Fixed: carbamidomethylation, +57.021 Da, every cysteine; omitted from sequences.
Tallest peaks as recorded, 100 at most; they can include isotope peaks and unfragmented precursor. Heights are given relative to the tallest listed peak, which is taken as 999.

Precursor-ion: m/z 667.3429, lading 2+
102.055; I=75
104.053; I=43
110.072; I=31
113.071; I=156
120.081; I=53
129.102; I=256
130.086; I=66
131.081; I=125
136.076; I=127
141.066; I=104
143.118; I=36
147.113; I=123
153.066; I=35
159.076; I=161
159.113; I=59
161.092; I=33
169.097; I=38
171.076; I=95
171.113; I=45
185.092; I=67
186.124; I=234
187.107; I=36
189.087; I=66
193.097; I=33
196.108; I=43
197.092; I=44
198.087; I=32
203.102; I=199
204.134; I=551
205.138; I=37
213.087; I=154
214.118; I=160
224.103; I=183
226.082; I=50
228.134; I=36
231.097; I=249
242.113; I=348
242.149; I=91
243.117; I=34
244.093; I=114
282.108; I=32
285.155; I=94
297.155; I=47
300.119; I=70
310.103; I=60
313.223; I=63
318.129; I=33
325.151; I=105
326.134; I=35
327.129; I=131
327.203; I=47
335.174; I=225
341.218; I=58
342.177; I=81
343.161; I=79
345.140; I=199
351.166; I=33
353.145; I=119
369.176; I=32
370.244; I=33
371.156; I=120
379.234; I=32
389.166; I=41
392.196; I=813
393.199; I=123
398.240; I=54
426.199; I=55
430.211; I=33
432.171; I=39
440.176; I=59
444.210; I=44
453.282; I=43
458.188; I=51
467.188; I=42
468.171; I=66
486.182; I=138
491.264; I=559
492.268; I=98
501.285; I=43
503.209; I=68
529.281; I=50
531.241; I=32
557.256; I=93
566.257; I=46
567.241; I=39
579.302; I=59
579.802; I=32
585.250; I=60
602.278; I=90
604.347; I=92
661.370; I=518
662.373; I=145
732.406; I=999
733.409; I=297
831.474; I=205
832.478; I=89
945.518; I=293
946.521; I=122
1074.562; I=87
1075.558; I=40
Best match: ASTENVAGIVGMGK
Reliability: 0.99
Modified residues: none; Elemental formula: C55H96N16O20S; Theoretical neutral mass: 1332.6708 Da; Matched intensity: 82%; Cleavages seen: 12 of 13; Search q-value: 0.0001; Source protein: Cysteine desulfurase IscS (iscS, A3DDC6); Position in protein: 238-251; Order not shown by the fragments: A1-S2
Fragment assignments: y1 (147.113), y2 (204.134), y3 (335.174), y4 (392.196), y5 (491.264), y6 (604.347), y7 (661.370), y8 (732.406), y9 (831.474), y10 (945.518), y11 (1074.562), b2 (159.076), b4 (389.166), b5 (503.209), b6 (602.278), y1-H2O (129.102), y1-NH3 (130.086), y2-H2O (186.124), y2-NH3 (187.107), y12-H2O++ (579.302), b2-H2O (141.066), b3-H2O (242.113), b4-H2O (371.156), b5-NH3 (486.182), b6-NH3 (585.250), a2 (131.081), internal VA-CO (143.118), internal ST-CO (161.092), internal ST-H2O (171.076), internal VA (171.113), internal ST (189.087), internal TE-CO (203.102), internal TE-H2O (213.087), internal NV (214.118), internal EN-H2O (226.082), internal VAG (228.134), internal TE (231.097), internal AGI (242.149), internal EN (244.093), internal NVA (285.155), internal STE-H2O (300.119), internal STE (318.129), internal ENV-H2O (325.151), internal TEN-H2O (327.129), internal GIVG (327.203), internal VAGI (341.218), internal NVAG (342.177), internal ENV (343.161), internal TEN (345.140), internal STEN (432.171), internal TENV (444.210), Imm-E (102.055), Imm-M (104.053), y2 13C (205.138), b3-H2O 13C (243.117), y4 13C (393.199), y5 13C (492.268), y12-H2O++ 13C (579.802), y7 13C (662.373), y8 13C (733.409), y9 13C (832.478), y10 13C (946.521), y11 13C (1075.558)

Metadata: Sample details: organism: SEM1b microbial consortium (Ruminiclostridium thermocellum, Coprothermobacter proteolyticus, Methanothermobacter thermautotrophicus and others); material: cells from culture; medium: spruce cellulose medium; time: 13 h. The digesting enzyme was trypsin. Tandem mass spectra were obtained on Q Exactive by means of HCD fragmentation.